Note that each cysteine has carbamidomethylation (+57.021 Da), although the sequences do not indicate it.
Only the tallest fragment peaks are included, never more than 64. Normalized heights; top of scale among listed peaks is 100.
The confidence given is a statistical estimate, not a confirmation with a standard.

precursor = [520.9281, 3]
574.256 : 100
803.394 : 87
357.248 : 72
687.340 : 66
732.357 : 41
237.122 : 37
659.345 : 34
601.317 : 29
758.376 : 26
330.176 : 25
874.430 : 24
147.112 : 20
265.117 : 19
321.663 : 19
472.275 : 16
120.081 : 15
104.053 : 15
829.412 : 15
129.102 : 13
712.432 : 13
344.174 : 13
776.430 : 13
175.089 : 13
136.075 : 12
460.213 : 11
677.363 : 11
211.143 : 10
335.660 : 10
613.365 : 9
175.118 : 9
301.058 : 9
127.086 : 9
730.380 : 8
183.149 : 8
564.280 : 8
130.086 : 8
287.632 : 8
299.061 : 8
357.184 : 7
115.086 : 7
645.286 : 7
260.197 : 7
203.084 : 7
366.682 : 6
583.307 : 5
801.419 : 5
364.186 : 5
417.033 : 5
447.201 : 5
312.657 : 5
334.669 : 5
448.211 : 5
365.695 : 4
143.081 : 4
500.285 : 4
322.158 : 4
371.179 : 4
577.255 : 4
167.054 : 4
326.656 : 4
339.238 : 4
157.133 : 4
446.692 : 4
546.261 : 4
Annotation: 104.053 is immonium M, 115.086 is int(AA-CO), 129.102 is y1-H2O, 130.086 is y1-NH3, 143.081 is int(AA), 147.112 is y1, 175.089 is int(AM-CO), 183.149 is int(PL-CO), 203.084 is int(AM), 211.143 is int(PL), 260.197 is y2, 287.632 is b5++, 335.660 is b6-NH3++, 339.238 is y3-H2O, 344.174 is b6++, 357.248 is y3, 366.682 is y6++, 371.179 is b7-NH3++, 460.213 is b4, 472.275 is y4, 546.261 is a5, 574.256 is b5, 583.307 is y5-H2O, 601.317 is y5, 659.345 is a6, 687.340 is b6, 730.380 is a7, 732.357 is y6, 758.376 is b7, 801.419 is a8, 803.394 is y7, 829.412 is b8, 874.430 is y8
Suggested sequence: SRSENLAAMEDPLK
Assignment confidence: 99%
Runners-up: none in contention
Formula: C64H109N19O24S; Precursor mass error: +0.7 ppm; Backbone bonds with an ion: 10 of 13; Taxon: Marchantia polymorpha; Measured neutral mass: 1559.762 Da; Order taken from the database: S1-E4

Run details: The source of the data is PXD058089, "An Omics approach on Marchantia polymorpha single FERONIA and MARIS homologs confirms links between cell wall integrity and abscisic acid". Biological source: Marchantia polymorpha. Sample conditions: run type: fraction series; material: thallus with rhizoids; pooled conditions: Tak-1, Tak-2, Mpfer-1, Mpmri-1; extract: strong cation exchange fractionation; fraction: SCX fraction 8. For digestion, trypsin was used. Instrument: Q Exactive Plus; fragmentation: HCD.